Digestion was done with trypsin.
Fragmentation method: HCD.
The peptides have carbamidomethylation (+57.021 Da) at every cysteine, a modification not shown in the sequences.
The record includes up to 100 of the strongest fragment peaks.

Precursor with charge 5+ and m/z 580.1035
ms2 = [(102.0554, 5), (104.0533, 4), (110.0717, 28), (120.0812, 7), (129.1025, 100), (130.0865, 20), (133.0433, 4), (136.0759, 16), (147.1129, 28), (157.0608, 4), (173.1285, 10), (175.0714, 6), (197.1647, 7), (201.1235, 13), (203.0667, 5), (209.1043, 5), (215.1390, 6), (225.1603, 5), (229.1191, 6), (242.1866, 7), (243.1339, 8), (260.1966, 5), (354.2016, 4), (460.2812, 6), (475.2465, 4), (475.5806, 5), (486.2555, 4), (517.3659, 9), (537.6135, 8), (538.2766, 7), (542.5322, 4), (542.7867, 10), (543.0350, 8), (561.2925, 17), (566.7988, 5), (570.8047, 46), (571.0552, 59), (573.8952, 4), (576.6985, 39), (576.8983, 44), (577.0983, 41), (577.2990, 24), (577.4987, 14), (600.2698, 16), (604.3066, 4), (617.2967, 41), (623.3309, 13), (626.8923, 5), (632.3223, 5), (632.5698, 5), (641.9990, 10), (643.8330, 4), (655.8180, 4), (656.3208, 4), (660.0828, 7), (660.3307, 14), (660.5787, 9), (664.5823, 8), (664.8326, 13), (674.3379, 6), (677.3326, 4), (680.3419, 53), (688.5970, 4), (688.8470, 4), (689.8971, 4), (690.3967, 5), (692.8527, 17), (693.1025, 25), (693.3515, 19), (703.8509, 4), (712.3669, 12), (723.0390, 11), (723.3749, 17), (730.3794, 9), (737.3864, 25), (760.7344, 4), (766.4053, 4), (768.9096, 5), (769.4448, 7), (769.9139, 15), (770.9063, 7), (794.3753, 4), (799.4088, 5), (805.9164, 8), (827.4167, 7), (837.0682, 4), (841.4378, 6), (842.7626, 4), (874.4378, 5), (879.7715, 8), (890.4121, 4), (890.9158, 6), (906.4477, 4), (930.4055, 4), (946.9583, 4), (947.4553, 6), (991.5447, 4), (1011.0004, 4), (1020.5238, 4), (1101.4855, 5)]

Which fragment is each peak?
147.1129: y1 +K
260.1966: y2 +I
460.2812: y4 +EA
623.3309: y11++
737.3864: y13++ +ID
805.9164: y14++ +H
537.6135: y14+++
841.4378: y15++ +A
561.2925: y15+++
604.3066: y16+++ +E
680.3419: y18+++ +DL
723.0390: y19+++ +K
760.7344: y20+++ +L
842.7626: y22+++ +MD
242.1866: b2 +KL
617.2967: b5 +EMD
730.3794: b6 +L
643.8330: b11++
712.3669: b12++ +H
475.2465: b12+++
768.9096: b13++ +I
879.7715: b23+++
129.1025: y1-H2O
130.0865: y1-NH3
570.8047: y10-H2O++
1011.0004: y18-H2O++
225.1603: b2-NH3
354.2016: b3-NH3
600.2698: b5-NH3
703.8509: b12-NH3++
576.6985: prec-NH3^5
486.2555: KDLE internal
102.0554: immonium E
104.0533: immonium M
110.0717: immonium H
475.5806: b12+++ 13C
576.8983: prec-NH3^5 13C
577.0983: prec-NH3^5 13C2
577.2990: prec-NH3^5 13C3
723.3749: y19+++ 13C

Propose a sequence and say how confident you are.
KLEMDLKDLEAHIDSANKNRDEAIK (99%)

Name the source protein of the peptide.
Myosin-9 (MYH9, P35579), residues 1614 to 1638.

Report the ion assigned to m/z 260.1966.
The signal at m/z 260.1966 is annotated y2: the last 2 residues (IK), charge 1+.